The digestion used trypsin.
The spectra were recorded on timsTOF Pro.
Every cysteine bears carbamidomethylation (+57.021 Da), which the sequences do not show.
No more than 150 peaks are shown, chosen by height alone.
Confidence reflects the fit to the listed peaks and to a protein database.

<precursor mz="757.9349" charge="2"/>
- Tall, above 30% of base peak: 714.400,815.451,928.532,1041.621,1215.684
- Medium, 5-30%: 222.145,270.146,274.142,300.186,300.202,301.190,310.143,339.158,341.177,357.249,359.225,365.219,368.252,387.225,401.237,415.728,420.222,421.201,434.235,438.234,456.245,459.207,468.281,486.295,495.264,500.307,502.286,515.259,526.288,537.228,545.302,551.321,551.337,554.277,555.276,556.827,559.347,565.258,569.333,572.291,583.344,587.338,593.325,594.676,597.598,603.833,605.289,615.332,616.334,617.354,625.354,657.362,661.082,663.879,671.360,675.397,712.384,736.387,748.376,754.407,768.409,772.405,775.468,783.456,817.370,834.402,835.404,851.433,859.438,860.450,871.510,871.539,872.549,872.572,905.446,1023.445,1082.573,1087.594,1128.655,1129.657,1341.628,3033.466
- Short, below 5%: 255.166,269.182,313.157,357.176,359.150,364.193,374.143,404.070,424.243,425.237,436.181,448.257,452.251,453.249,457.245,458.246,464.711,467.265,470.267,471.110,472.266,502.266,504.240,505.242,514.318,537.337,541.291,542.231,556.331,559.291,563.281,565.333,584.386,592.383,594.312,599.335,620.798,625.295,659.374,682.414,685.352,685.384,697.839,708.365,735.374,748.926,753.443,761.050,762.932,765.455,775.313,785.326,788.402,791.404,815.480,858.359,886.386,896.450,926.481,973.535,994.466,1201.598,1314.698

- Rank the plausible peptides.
  SLVSSLITVEELPK, 99%

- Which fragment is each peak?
  int(VSS) (274.142), y3 (357.249), b4 (387.225), int(SSLI) (401.237), b5-H2O (456.245), b5-H2O 13C (457.245), int(TVEE) (459.207), y4-H2O (468.281), y4 (486.295), a6 (559.347), b6-H2O (569.333), b6 (587.338), y11-H2O++ (599.335), y5 (615.332), b7-H2O (682.414), y6 (714.400), precursor-H2O++ (748.926), b8-H2O (783.456), y7 (815.451), y8 (928.532), y9 (1041.621), y10 (1128.655), y10 13C (1129.657), y11 (1215.684)

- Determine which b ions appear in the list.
  b4 and b6.

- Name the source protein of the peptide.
  Glutamate--tRNA ligase, mitochondrial (mse1, Q9HDX9), residues 425 to 438.